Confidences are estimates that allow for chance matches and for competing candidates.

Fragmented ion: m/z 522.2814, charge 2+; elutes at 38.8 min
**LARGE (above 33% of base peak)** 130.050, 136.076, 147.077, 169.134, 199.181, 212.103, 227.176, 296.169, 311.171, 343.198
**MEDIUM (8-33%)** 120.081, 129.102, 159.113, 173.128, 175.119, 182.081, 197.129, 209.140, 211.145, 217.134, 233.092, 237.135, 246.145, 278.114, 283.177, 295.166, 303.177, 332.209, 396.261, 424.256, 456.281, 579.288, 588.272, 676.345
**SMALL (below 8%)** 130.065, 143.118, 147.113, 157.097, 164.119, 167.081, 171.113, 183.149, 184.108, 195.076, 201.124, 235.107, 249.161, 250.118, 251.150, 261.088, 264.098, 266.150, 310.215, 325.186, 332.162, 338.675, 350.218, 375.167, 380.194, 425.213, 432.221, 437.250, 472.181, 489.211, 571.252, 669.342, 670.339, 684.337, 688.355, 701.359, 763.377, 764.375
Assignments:
- 147.077: y(1)
- 130.050: y(1)-NH3
- 311.171: internal PNV
- 136.076: Imm-Y
- 343.198: y(3)
- 456.281: y(4)
- 278.114: b(2)
- 246.145: y(2)
- 424.256: internal PNVL
- 588.272: b(5)
- 571.252: b(5)-NH3
- 261.088: b(2)-NH3
- 310.215: internal VLP
- 684.337: b(6)-NH3
- 701.359: b(6)
- 425.213: internal NPNV
- 325.186: y(3)-H2O
- 472.181: b(4)-NH3
- 375.167: b(3)
- 489.211: b(4)
- 250.118: a(2)
First choice: YNPNVLPVQ (confident, 99%)
PTMs: none
Monoisotopic mass: 1042.5447 Da
Intensity explained: 41%
Bond coverage: 7 of 8
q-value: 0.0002
Protein's organism: Mus musculus
Cleavage: one end was not made by the enzyme
Order taken from the database: Y1-N2

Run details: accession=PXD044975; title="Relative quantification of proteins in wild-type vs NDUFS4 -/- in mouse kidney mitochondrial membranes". The material is from Mus musculus. Recorded for this sample: material: kidney mitochondrial membranes; genotype: wild type; health: healthy; time: age 4-5 weeks. Protease used: trypsin. Instrument: Q Exactive HF, HCD.